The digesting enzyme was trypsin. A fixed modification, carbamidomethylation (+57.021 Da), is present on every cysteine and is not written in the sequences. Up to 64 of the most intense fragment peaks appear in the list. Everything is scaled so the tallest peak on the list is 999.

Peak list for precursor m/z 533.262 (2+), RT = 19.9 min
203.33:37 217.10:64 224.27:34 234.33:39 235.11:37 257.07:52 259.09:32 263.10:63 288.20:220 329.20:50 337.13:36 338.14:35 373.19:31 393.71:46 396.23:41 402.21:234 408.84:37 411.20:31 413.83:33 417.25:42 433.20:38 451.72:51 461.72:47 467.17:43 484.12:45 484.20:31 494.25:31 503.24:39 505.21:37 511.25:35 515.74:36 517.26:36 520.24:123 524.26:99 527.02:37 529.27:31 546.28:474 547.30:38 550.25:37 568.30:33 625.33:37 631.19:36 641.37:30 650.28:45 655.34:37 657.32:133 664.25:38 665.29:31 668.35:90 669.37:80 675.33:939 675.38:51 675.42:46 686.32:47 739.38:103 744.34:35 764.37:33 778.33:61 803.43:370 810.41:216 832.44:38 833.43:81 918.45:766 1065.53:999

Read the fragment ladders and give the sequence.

Precursor: m/z 533.262; charge: 2+; neutral mass: 1064.509 Da.

In the y series, reading runs from the C-terminus and begins at water plus a proton (19.018):
y2 288.20: +269.18 = a gap that may be L/I + R (this step gives no order)
y3 417.25: +129.05 = E
y4 546.28: +129.03 = E
y5 675.33: +129.05 = E
y6 803.43: +128.10 = K
y7 918.45: +115.02 = D
End of the y ladder to MH+: 147.07 = F

The b series is read from the N-terminus and starts from a proton (1.007):
b2 263.10: +262.09 = a gap that may be D + F, or M + M (this step gives no order)
b4 520.24: +257.14 = a gap that may be E + K, or R + T (this step gives no order)
b6 778.33: +258.09 = a mass that would fit E + E
From the last b ion to the whole peptide (MH+, less water): 269.18 = a gap that may be L/I + R (this step gives no order)

Combined: FDKEEE[gap 269.18]. These steps give only the mass of each gap.

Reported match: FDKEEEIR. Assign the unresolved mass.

- IR: calculated 269.185, observed 269.18
Total: 1064.514 Da calculated, 1064.509 Da from the precursor.

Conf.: 0.99
Peak identities: a2 (235.11), internal EE (259.09), b2 (263.10), y2 (288.20), b3-H2O (373.19), y6-NH3²⁺ (393.71), y6²⁺ (402.21), y3 (417.25), b4 (520.24), precursor-H2O²⁺ (524.26), y4-NH3 (529.27), y4 (546.28), y5-H2O (657.32), y5 (675.33), b6 (778.33), y6 (803.43), y7 (918.45), precursor (1065.53)